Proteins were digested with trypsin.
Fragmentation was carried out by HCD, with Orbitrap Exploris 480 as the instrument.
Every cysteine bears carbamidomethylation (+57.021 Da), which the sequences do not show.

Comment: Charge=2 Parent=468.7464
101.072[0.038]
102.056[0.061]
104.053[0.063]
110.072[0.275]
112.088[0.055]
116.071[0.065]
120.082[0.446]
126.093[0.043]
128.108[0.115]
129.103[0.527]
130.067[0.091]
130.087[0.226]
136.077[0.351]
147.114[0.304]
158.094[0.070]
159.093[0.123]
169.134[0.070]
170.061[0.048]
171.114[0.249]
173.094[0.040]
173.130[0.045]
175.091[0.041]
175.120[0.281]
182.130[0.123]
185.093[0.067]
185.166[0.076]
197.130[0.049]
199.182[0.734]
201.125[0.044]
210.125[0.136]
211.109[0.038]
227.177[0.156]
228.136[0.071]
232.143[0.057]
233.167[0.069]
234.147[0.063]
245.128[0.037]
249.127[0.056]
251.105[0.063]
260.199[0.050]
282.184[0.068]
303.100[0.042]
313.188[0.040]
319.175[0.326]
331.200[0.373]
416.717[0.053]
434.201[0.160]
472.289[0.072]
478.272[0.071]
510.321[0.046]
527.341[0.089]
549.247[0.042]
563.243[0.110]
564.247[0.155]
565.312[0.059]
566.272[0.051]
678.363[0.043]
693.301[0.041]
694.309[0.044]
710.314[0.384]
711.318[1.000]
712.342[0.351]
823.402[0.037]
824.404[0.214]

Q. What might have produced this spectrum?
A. IIFEDGSR
Confidence: 99%

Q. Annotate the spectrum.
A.
175.12	y1
319.18	y3
434.20	y4
563.24	y5
710.31	y6
823.40	y7
227.18	b2
158.09	y1-17
245.13	y2-17
199.18	a2
102.06	imm(E)
112.09	imm(R-17)
120.08	imm(F)

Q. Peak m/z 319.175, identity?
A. The m/z 319.175 peak is y3, meaning the last 3 residues (GSR), charge 1+.

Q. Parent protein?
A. phosphoglucomutase (alpha-D-glucose-1,6-bisphosphate-dependent) (A0A8R2ANZ7), residues 491 to 498.